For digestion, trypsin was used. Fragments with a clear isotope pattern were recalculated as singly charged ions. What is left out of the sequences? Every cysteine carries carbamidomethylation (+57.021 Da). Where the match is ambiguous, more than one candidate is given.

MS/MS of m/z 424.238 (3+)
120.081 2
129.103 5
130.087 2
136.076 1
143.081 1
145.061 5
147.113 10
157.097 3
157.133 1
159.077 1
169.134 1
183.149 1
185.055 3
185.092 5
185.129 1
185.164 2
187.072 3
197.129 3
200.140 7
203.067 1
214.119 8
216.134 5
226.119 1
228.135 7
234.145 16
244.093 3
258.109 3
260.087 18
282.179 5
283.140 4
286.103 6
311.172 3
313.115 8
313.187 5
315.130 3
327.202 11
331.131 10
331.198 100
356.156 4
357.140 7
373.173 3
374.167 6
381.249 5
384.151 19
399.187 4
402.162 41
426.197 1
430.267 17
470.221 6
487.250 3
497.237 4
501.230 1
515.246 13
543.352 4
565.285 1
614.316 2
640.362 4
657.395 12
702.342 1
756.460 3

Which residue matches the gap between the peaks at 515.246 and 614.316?
The gap amounts to 99.070; the matching residue is valine (V) at residue mass 99.068.

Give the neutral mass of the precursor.
Result 1269.692 Da; calc: (m/z − 1.00728) × 3.

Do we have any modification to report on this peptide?
No, none to report.

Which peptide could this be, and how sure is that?
SGDAAIVNLVPSK, 99%

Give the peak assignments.
129.103 (y1-H2O) | 130.087 (y1-NH3) | 143.081 (internal AA) | 145.061 (b2) | 147.113 (y1) | 157.097 (y3-H2O(2+)) | 157.133 (internal AI-CO) | 159.077 (internal DA-CO) | 169.134 (internal VP-CO) | 185.092 (internal PS) | 185.129 (internal AI) | 187.072 (internal DA) | 197.129 (internal VP) | 200.140 (internal NL-CO) | 214.119 (internal VN) | 216.134 (y2-H2O) | 228.135 (internal NL) | 234.145 (y2) | 244.093 (internal GDA) | 258.109 (internal DAA) | 260.087 (b3) | 313.115 (b4-H2O) | 313.187 (y3-H2O) | 315.130 (internal GDAA) | 327.202 (internal IVN) | 331.198 (y3) | 374.167 (a5) | 384.151 (b5-H2O) | 402.162 (b5) | 430.267 (y4) | 487.250 (a6) | 497.237 (b6-H2O) | 515.246 (b6) | 543.352 (y5) | 614.316 (b7) | 640.362 (y6-NH3) | 657.395 (y6) | 756.460 (y7)

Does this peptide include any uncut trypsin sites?
No missed cleavages.

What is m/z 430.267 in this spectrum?
The peak at m/z 430.267 belongs to y4, i.e. the last 4 residues (VPSK), charge 1+.